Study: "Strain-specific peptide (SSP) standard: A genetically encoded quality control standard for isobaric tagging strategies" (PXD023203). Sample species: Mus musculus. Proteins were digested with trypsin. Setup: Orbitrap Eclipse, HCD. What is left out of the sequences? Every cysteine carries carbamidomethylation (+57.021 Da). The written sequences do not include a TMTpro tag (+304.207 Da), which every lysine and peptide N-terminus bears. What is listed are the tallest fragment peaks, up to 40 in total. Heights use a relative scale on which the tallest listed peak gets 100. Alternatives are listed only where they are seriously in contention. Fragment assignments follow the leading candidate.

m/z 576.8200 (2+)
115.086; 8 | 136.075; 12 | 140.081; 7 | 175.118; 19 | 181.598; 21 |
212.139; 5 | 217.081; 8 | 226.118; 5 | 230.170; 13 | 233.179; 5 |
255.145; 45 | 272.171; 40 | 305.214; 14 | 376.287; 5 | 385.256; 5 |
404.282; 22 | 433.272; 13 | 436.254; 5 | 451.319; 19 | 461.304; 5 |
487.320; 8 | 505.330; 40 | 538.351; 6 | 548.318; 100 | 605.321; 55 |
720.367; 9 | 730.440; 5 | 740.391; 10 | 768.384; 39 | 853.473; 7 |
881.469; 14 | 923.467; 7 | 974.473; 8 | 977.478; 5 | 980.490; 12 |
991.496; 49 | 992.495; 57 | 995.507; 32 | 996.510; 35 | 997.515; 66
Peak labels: 136.075 [Y immonium], 175.118 [y(1)], 255.145 [y(2)-17], 272.171 [y(2)], 305.214 [whole tag], 385.256 [y(3)], 433.272 [b(1)], 548.318 [y(4)], 605.321 [b(3)], 720.367 [y(6)], 740.391 [a(4)], 768.384 [b(4)], 853.473 [a(5)], 881.469 [b(5)]
Call: QGDYIPR
Match probability: 0.99
Chemical formula: C45[13C]7H82N12[15N]2O15 | Share of listed intensity explained: 46% | Cleavages seen: 5 of 6 | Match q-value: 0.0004 | Protein: Acyl-CoA dehydrogenase family member 10 (Acad10, Q8K370) | Location: 414-420